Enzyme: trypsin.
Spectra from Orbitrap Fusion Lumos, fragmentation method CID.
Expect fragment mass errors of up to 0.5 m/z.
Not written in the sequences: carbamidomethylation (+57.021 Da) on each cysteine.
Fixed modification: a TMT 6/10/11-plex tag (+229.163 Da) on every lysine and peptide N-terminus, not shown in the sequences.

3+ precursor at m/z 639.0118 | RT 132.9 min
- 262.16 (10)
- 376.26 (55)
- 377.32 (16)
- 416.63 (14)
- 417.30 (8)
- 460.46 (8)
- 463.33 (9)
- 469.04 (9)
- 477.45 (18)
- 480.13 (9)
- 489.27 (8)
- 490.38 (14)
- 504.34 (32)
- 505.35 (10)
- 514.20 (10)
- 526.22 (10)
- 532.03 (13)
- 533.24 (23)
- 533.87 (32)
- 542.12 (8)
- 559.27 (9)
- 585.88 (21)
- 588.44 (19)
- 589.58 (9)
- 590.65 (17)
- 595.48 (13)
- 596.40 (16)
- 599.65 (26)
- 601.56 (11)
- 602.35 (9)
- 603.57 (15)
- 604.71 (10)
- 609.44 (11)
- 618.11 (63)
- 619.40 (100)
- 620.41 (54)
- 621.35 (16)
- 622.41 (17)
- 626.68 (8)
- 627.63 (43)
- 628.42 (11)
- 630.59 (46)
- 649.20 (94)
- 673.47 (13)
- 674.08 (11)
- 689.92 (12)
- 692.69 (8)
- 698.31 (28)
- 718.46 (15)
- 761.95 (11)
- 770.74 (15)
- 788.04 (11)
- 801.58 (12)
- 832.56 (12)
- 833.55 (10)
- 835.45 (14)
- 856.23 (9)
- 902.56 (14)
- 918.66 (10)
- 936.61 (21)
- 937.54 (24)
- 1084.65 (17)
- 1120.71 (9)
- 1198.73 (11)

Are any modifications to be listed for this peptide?
No, none.

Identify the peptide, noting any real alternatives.
LVDDYTFNVDQK
Est. probability: 0.99
Also possible: none

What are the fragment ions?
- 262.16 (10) n/a
- 376.26 (55) y1
- 377.32 (16) y1 M+1
- 416.63 (14) n/a
- 417.30 (8) n/a
- 460.46 (8) n/a
- 463.33 (9) n/a
- 469.04 (9) b6^2
- 477.45 (18) n/a
- 480.13 (9) n/a
- 489.27 (8) n/a
- 490.38 (14) y6^2
- 504.34 (32) y2
- 505.35 (10) y2 M+1
- 514.20 (10) n/a
- 526.22 (10) n/a
- 532.03 (13) n/a
- 533.24 (23) n/a
- 533.87 (32) n/a
- 542.12 (8) b7^2
- 559.27 (9) n/a
- 585.88 (21) n/a
- 588.44 (19) n/a
- 589.58 (9) n/a
- 590.65 (17) n/a
- 595.48 (13) n/a
- 596.40 (16) n/a
- 599.65 (26) b8^2
- 601.56 (11) n/a
- 602.35 (9) n/a
- 603.57 (15) n/a
- 604.71 (10) n/a
- 609.44 (11) n/a
- 618.11 (63) n/a
- 619.40 (100) y3
- 620.41 (54) y3 M+1
- 621.35 (16) n/a
- 622.41 (17) y8^2
- 626.68 (8) n/a
- 627.63 (43) n/a
- 628.42 (11) n/a
- 630.59 (46) n/a
- 649.20 (94) b9^2
- 673.47 (13) n/a
- 674.08 (11) n/a
- 689.92 (12) n/a
- 692.69 (8) n/a
- 698.31 (28) n/a
- 718.46 (15) y4
- 761.95 (11) n/a
- 770.74 (15) b11^2
- 788.04 (11) n/a
- 801.58 (12) n/a
- 832.56 (12) y5
- 833.55 (10) n/a
- 835.45 (14) b5
- 856.23 (9) n/a
- 902.56 (14) n/a
- 918.66 (10) n/a
- 936.61 (21) b6
- 937.54 (24) n/a
- 1084.65 (17) n/a
- 1120.71 (9) n/a
- 1198.73 (11) n/a

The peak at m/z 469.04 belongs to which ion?
At m/z 469.04 the ion is b6^2, which denotes the first 6 residues (LVDDYT), charge 2+.